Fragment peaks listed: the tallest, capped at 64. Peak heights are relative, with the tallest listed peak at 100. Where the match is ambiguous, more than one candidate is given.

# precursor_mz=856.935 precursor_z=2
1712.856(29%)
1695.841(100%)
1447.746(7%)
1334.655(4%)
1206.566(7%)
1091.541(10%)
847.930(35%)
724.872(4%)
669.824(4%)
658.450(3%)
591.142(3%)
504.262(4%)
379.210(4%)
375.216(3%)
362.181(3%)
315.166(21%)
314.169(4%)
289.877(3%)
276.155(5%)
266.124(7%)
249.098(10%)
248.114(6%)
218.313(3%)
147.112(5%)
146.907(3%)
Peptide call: QHLKDGTC[Carbamidomethyl]GLVEVEK, probability 0.50; else QHIKDGTC[Carbamidomethyl]GLVEVEK, probability 0.50
Observed mass: 1711.855 Da
What each peak is for the leading candidate: 147.112 is y1 | 248.114 is b2-H2O | 249.098 is b2-NH3 | 266.124 is b2 | 276.155 is y2 | 362.181 is b3-NH3 | 379.210 is b3 | 504.262 is y4 | 669.824 is b12++ | 847.930 is precursor-H2O++ | 1091.541 is y10 | 1206.566 is y11 | 1334.655 is y12 | 1447.746 is y13 | 1712.856 is precursor

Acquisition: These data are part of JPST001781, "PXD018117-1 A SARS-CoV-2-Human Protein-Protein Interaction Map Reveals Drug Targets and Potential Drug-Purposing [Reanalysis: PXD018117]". Affinity-purification mass spectrometry was used to map physical interactions between 26 SARS-CoV-2 proteins, used as baits, and human host proteins in cultured human cells, to find druggable host factors. Tagged SARS-CoV-2 proteins expressed in human cells, affinity purified with interacting host proteins, digested and analysed by LC-MS/MS on a Q Exactive Plus; results processed with MaxQuant. Proteins were cut into peptides with trypsin. For these measurements the instrument was Q Exactive Plus.